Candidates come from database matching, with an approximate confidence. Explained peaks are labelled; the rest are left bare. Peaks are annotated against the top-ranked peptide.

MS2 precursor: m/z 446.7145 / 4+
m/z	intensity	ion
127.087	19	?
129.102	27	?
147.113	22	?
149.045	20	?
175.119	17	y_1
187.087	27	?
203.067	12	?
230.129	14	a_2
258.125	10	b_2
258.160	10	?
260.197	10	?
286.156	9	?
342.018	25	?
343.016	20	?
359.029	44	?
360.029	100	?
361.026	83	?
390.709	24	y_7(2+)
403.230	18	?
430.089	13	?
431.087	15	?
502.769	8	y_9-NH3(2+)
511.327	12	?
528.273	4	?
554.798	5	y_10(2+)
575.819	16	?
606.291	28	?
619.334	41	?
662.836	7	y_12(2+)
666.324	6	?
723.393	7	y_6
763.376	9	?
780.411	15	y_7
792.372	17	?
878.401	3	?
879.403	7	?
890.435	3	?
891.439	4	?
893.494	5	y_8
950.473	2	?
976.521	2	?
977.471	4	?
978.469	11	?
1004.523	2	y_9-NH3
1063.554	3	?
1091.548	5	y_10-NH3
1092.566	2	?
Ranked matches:
#1 AWSDDTSQLGPDKHAR (90%)
Modified residues: none
Precursor error: +0.2 ppm
Explained intensity: 16%
Backbone bonds with an ion: 7 of 15
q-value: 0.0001
Source protein: General transcription factor IIH subunit 4 (Gtf2h4, O70422)
Neutral mass: 1782.829 Da
Residues the ladder does not order: A1-W2, S3-D4, D5-T6, S7-Q8, P11-A15

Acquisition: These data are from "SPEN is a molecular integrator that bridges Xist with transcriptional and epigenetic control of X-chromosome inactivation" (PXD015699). Species: Mus musculus. Experimental condition: material: nuclear extract; extract: GFP-trap immunoprecipitate. Cleaved with trypsin. The instrument in this experiment was Q Exactive HF-X; ions were fragmented by HCD.